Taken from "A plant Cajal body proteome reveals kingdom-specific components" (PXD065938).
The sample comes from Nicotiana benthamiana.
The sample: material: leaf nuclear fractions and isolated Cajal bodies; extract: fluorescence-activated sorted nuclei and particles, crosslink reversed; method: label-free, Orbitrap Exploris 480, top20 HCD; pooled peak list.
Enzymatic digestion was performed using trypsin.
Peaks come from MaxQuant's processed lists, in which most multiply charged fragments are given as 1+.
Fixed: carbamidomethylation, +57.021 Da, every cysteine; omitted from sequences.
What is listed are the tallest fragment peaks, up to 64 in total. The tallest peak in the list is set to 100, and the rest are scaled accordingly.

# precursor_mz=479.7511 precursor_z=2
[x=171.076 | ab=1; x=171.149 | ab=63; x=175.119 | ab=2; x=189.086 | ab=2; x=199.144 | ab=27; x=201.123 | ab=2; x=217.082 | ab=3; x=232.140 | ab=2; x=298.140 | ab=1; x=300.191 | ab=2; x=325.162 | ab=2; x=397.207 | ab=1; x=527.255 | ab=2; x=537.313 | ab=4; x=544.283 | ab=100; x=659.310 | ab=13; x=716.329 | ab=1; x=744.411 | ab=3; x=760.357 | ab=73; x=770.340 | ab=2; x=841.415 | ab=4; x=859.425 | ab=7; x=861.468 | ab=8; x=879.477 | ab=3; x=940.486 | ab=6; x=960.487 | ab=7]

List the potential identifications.
VVTDPNTGR - very strong

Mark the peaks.
171.149 a2
175.119 y1
189.086 int(TD-CO)
199.144 b2
201.123 int(VT)
217.082 int(TD)
232.140 y2
300.191 b3
397.207 b4-H2O
527.255 y5-NH3
544.283 y5
659.310 y6
760.357 y7
841.415 y8-H2O
859.425 y8

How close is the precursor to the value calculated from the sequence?
m/z calculated: 479.7513. Resulting error: -0.3 ppm.

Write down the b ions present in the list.
b2 and b3.

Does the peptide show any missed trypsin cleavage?
None were missed.